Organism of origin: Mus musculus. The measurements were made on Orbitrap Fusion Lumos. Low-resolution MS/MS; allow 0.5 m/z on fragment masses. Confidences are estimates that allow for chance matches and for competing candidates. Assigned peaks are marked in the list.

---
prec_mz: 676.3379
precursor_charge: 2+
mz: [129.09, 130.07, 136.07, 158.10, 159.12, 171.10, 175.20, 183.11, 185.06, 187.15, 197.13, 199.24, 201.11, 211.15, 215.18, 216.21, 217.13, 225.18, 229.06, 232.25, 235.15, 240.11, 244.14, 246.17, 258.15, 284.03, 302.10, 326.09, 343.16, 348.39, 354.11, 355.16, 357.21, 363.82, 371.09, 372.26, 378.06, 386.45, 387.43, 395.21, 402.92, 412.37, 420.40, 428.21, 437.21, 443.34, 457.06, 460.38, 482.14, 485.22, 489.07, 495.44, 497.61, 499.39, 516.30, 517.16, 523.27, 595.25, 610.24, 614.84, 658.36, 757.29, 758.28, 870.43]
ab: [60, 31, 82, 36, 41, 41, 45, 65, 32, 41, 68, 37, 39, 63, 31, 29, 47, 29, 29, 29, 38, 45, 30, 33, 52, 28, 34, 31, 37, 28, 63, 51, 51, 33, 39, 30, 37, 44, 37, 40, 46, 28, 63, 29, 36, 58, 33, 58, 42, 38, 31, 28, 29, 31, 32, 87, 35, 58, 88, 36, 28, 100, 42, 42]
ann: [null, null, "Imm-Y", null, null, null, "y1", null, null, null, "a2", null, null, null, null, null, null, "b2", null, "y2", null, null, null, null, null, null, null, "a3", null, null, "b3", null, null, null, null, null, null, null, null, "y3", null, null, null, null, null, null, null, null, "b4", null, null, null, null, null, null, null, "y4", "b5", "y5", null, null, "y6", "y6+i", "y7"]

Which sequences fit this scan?
(-h2o)-ELEQLFSQYGR
How sure: 99%
Could also be: nothing close

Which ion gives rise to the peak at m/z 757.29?
The ion observed at m/z 757.29 is y6. It represents the last 6 residues (FSQYGR), charge 1+.

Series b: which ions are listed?
b2, b3, b4 and b5.

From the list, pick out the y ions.
y1, y2, y3, y4, y5, y6 and y7.

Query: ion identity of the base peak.
Ion y6 is the peak at m/z 757.29: the last 6 residues (FSQYGR), charge 1+.